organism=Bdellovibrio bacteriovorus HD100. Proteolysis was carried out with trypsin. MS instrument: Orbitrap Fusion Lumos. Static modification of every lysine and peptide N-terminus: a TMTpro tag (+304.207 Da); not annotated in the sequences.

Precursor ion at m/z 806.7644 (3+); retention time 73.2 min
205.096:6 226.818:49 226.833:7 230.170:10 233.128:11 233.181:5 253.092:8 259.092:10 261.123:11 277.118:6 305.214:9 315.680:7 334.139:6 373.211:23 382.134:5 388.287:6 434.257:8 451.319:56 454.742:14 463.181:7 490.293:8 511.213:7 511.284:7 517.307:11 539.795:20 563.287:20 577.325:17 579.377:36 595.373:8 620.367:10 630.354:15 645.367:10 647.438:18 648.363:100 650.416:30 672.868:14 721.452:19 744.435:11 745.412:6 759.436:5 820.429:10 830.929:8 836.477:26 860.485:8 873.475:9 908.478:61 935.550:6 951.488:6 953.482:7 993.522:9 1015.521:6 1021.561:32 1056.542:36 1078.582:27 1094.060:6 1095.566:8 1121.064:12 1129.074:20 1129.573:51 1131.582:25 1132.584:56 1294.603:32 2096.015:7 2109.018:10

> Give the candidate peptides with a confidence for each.
NASAPYIGFEEVDAAQK
Conf.: almost certain

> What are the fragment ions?
305.214 = whole tag | 334.139 = int(GFE) | 451.319 = y_1 | 463.181 = int(GFEE) | 490.293 = b_2 | 577.325 = b_3 | 579.377 = y_2 | 620.367 = a_4 | 630.354 = b_4-H2O | 648.363 = b_4 | 650.416 = y_3 | 721.452 = y_4 | 745.412 = b_5 | 836.477 = y_5 | 908.478 = b_6 | 935.550 = y_6 | 1021.561 = b_7 | 1078.582 = b_8

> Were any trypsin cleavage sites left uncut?
Zero missed sites.

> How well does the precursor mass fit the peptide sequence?
We calculate m/z 806.7647, so the error is -0.4 ppm.

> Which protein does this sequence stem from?
Cell wall surface anchor family protein (Bd3266, Q6MIA1), residues 1361 to 1377.